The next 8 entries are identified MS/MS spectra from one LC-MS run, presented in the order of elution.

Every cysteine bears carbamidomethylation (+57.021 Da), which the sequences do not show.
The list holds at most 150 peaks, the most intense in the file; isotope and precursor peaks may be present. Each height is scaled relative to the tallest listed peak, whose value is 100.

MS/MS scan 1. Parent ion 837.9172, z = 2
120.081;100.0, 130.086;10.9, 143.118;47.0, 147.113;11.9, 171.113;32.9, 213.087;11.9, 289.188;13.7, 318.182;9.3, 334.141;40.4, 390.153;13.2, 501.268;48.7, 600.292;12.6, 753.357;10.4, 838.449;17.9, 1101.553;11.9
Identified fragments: y1 +K = 147.113; y3 +AA = 289.188; y5 +PD = 501.268; y7 +HD = 753.357; b2 +AV = 171.113; b3 +F = 318.182; y1-NH3 = 130.086; a2 = 143.118; DP internal = 213.087; FAD internal = 334.141; HHD internal = 390.153; PIHHD internal = 600.292; immonium F = 120.081
Possible peptides:
#1 AVFADAPIHHDPDAAK (very likely)
Formula: C75H111N21O23; Theoretical neutral mass: 1673.8162 Da; Mass error: +2.2 ppm; Bonds covered: 6 of 15; Neutral mass: 1673.820 Da

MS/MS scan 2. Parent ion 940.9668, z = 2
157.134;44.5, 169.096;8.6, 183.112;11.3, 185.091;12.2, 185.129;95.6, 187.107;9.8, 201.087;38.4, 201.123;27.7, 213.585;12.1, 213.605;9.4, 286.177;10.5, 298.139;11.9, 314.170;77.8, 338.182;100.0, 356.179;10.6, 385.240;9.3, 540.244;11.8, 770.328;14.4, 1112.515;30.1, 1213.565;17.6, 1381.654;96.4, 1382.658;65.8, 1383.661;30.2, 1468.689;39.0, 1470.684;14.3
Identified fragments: y2 +YR = 338.182; y4 +SD = 540.244; y6 +TE = 770.328; y10 = 1112.515; y11 +T = 1213.565; y13 +PA = 1381.654; y14 +S = 1468.689; b2 +LA = 185.129; b3 +E = 314.170; a2 = 157.134; a3 = 286.177; PA internal = 169.096; VT-H2O internal = 183.112; SP internal = 185.091; VS internal = 187.107; AE internal = 201.087; VT internal = 201.123; y13 isotope = 1382.658; y13 2nd isotope = 1383.661
Possible peptides:
#1 LAEVSPATGSVVTESDYR (near certain)
Formula: C80H129N21O31; Theoretical neutral mass: 1879.9163 Da; Mass error: +1.4 ppm; Bonds covered: 9 of 17; Neutral mass: 1879.919 Da

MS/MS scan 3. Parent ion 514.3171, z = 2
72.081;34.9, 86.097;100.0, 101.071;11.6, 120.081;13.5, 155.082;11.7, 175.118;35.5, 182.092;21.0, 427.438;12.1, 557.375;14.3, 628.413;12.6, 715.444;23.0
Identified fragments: y1 +R = 175.118; y5 = 557.375; y6 +A = 628.413; y7 +S = 715.444; b2-H2O = 182.092; a1 = 101.071; immonium V = 72.081; immonium L/I = 86.097
Possible peptides:
#1 QAISAVLGIR (very likely)
Formula: C45H82N14O13; Theoretical neutral mass: 1026.6186 Da; Mass error: +1.0 ppm; Bonds covered: 4 of 9; Neutral mass: 1026.620 Da

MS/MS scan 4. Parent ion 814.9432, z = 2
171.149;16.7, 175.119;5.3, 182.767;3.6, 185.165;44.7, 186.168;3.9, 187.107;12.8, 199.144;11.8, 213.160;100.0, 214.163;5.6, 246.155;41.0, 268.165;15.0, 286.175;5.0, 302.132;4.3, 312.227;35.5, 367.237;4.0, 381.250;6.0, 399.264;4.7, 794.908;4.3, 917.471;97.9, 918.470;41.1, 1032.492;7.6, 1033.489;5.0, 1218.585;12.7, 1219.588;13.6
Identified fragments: y1 +R = 175.119; y2 +A = 246.155; y9 = 917.471; y10 +D = 1032.492; y12 +SV = 1218.585; b2 +VL = 213.160; b3 +V = 312.227; a2 = 185.165; VV-CO internal = 171.149; VS internal = 187.107; VV internal = 199.144; PGI internal = 268.165; VVS internal = 286.175; SVD internal = 302.132; a2 isotope = 186.168; b2 isotope = 214.163; y9 isotope = 918.470; y10 isotope = 1033.489; y12 isotope = 1219.588
Possible peptides:
#1 VLVVSVDPGISTTDAR (very likely)
Formula: C70H121N19O25; Theoretical neutral mass: 1627.8781 Da; Mass error: -3.8 ppm; Bonds covered: 7 of 15; Neutral mass: 1627.872 Da

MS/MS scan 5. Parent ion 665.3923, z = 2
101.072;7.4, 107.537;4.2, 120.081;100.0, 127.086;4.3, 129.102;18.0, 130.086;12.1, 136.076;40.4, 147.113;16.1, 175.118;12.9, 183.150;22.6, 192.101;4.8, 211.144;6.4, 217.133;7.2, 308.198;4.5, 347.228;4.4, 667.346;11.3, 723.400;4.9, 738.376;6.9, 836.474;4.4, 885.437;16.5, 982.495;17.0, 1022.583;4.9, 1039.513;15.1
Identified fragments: y1 +K = 147.113; y3 +TV = 347.228; y9 = 1022.583; b3 +PPI = 308.198; b7 = 723.400; y1-H2O = 129.102; y1-NH3 = 130.086; PI-CO internal = 183.150; PI internal = 211.144; immonium Q = 101.072; immonium F = 120.081
Possible peptides:
#1 PPITSVQLFTVK (very likely)
Formula: C63H104N14O17; Theoretical neutral mass: 1328.7704 Da; Mass error: -0.3 ppm; Bonds covered: 4 of 11; Neutral mass: 1328.770 Da

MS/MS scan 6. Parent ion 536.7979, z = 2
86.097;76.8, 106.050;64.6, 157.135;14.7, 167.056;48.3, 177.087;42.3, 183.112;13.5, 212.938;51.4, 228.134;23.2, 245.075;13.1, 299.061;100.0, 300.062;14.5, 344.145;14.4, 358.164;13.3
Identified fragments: y1 +S = 106.050; y2 +A = 177.087; b3 +AGV = 228.134; DE internal = 245.075; DEV internal = 344.145; immonium L/I = 86.097
Possible peptides:
#1 AGVVLDEVLAS (very likely)
Formula: C47H81N11O17; Theoretical neutral mass: 1071.5812 Da; Mass error: +0.1 ppm; Bonds covered: 3 of 10; Neutral mass: 1071.581 Da

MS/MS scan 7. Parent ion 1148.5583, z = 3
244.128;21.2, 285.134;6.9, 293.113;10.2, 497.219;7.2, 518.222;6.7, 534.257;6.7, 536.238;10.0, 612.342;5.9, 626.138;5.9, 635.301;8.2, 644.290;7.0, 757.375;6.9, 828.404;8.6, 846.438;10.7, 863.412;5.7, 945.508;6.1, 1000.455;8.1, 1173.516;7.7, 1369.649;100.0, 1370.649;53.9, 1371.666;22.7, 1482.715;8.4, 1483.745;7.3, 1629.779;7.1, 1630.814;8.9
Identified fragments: y11 = 1173.516; y13 +PV = 1369.649; y14 +I = 1482.715; y15 +F = 1629.779; b3 +TAA = 244.128; b5 +YE = 536.238; b6 +V = 635.301; b8 +VE = 863.412; b5-H2O = 518.222; FH internal = 285.134; YE internal = 293.113; y13 isotope = 1370.649
Possible peptides:
#1 TAAYEVVEVLGDAPDFHFIPVGNAGNYTAYSR (very likely)
Formula: C157H227N39O49; Theoretical neutral mass: 3442.6470 Da; Mass error: +1.8 ppm; Bonds covered: 8 of 31; Neutral mass: 3442.653 Da

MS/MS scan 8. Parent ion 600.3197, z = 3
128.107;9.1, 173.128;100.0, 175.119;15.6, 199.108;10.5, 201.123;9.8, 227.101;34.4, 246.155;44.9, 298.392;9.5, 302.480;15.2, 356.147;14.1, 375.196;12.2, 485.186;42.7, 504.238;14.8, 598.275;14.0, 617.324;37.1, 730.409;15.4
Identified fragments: y1 +R = 175.119; y2 +A = 246.155; y3 +E = 375.196; y4 +E = 504.238; y5 +I = 617.324; y6 +L = 730.409; b2 +TV = 201.123; a2 = 173.128; PE-CO internal = 199.108; PE internal = 227.101; PEE internal = 356.147; PEEE internal = 485.186
Possible peptides:
#1 TVPEEEIVATLIEEAR (very likely)
Formula: C78H131N19O29; Theoretical neutral mass: 1797.9360 Da; Mass error: +0.7 ppm; Bonds covered: 7 of 15; Neutral mass: 1797.937 Da

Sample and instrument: The sample material stems from Microbacterium sp. LEw-1055. Shotgun proteomics of the bacterium Microbacterium lemovicicum Viu22 exposed to 10 µM uranyl nitrate versus an untreated control, sampled at 30 min, 4 h and 24 h. Proteins were identified against a database derived from the strain's complete genome. Proteins separated by SDS-PAGE, bands sliced and digested with trypsin; peptides analysed by nanoLC-MS/MS on a Q Exactive HF with a 180-min gradient. Conditions of this sample: strain: Viu22. Proteolytic enzyme: trypsin. The peptides were measured on Q Exactive HF.